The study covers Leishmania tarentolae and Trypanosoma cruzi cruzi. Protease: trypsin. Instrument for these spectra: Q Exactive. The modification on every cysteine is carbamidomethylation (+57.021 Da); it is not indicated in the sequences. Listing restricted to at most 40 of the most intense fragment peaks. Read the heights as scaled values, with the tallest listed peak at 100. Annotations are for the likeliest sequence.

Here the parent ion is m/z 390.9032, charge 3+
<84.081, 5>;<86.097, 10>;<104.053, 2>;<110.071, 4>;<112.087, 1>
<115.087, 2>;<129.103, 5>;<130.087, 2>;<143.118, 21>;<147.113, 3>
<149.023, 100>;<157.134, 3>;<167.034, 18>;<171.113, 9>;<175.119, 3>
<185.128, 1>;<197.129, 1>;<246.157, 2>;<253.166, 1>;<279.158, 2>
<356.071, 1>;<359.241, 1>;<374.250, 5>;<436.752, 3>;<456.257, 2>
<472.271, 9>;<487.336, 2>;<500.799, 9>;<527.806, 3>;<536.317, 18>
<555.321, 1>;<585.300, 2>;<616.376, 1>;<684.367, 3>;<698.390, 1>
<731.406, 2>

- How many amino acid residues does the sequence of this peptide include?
  10 residues.

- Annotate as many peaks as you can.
  84.081 imm(K-NH3), 86.097 imm(L/I), 112.087 imm(R-NH3), 129.103 y1-H2O, 130.087 y1-NH3, 143.118 a2, 147.113 y1, 171.113 b2, 374.250 y3, 456.257 ALRD internal, 487.336 y4, 500.799 y8++, 527.806 y9-NH3++, 536.317 y9++, 555.321 b5, 616.376 y5, 684.367 b6, 731.406 y6

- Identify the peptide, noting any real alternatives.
  VALRDELARK
Conf.: confident, 99%

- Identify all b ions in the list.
  b2, b5 and b6.